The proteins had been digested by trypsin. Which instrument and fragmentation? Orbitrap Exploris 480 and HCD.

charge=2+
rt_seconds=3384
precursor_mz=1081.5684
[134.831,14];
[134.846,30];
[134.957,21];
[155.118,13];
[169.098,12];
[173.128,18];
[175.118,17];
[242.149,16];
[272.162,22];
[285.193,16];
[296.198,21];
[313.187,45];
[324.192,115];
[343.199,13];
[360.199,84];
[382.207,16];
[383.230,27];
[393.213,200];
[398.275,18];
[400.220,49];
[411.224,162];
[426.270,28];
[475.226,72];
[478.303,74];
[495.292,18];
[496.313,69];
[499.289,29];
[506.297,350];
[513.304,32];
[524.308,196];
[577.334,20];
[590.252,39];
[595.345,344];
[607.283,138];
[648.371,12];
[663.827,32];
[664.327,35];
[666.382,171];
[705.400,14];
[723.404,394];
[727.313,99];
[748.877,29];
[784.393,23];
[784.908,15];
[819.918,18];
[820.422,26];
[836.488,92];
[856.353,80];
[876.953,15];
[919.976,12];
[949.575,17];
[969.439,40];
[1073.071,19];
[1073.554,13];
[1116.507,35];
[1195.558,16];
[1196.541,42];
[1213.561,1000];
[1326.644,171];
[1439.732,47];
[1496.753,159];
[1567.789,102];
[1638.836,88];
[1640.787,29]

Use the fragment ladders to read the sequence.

The neutral mass is 2161.122 Da for the 2+ precursor at m/z 1081.5684.

y ions read from the C-terminal end; the starting point is water plus a proton (19.018):
y1 175.118: +156.100 = R
y3 360.199: +185.081 = perhaps A + N, or G + Q (order unknown)
y4 475.226: +115.027 = D
y5 590.252: +115.026 = D
y6 727.313: +137.061 = H
y7 856.353: +129.040 = E
y8 969.439: +113.086 = L/I
y9 1116.507: +147.068 = F
y10 1213.561: +97.054 = P
y11 1326.644: +113.083 = L/I
y12 1439.732: +113.088 = L/I
y13 1496.753: +57.021 = G
y14 1567.789: +71.036 = A
y15 1638.836: +71.047 = A
Step from the final y ion to the whole peptide (MH+): 523.29 = a gap, not read here

Start at 1.007 (a proton) and follow the b series from the N-terminus:
b 324.192: +323.185 = a gap, not read here
b 411.224: +87.032 = S
b 524.308: +113.084 = L/I
b 595.345: +71.037 = A
b 666.382: +71.037 = A
b 723.404: +57.022 = G
b 836.488: +113.084 = L/I
b 949.575: +113.087 = L/I

These steps get as far as [gap 323.185]SLAAGLLPFLEHDD[gap 185.081]R, leaving the gaps open. L = Leu or Ile.

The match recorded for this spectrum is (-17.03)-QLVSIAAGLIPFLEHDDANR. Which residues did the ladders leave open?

(-17.03)-QLV accounts for the 323.185 gap (calc. 323.185).
AN accounts for the 185.081 gap (calc. 185.080).
Peptide mass: 2161.117 Da (calculated).

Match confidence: very strong, 99%
Peak identities: y(1) (175.118); internal AGL (242.149); internal SIA (272.162); a(3) (296.198); internal IAAG (313.187); b(3) (324.192); internal SIAA (343.199); y(3) (360.199); a(4) (383.230); b(4)-H2O (393.213); b(4) (411.224); y(4) (475.226); a(5) (496.313); b(5)-H2O (506.297); b(5) (524.308); b(6)-H2O (577.334); y(5) (590.252); b(6) (595.345); y(10) 2+ (607.283); b(7)-H2O (648.371); y(11) 2+ (663.827); y(11) 2+ isotope (664.327); b(7) (666.382); b(8)-H2O (705.400); b(8) (723.404); y(6) (727.313); y(13) 2+ (748.877); y(14) 2+ (784.393); y(15) 2+ (819.918); y(15) 2+ isotope (820.422); b(9) (836.488); y(7) (856.353); y(17) 2+ (919.976); b(10) (949.575); y(8) (969.439); y(9) (1116.507); y(10)-H2O (1195.558); y(10)-NH3 (1196.541); y(10) (1213.561); y(11) (1326.644); y(12) (1439.732); y(13) (1496.753); y(14) (1567.789); y(15) (1638.836)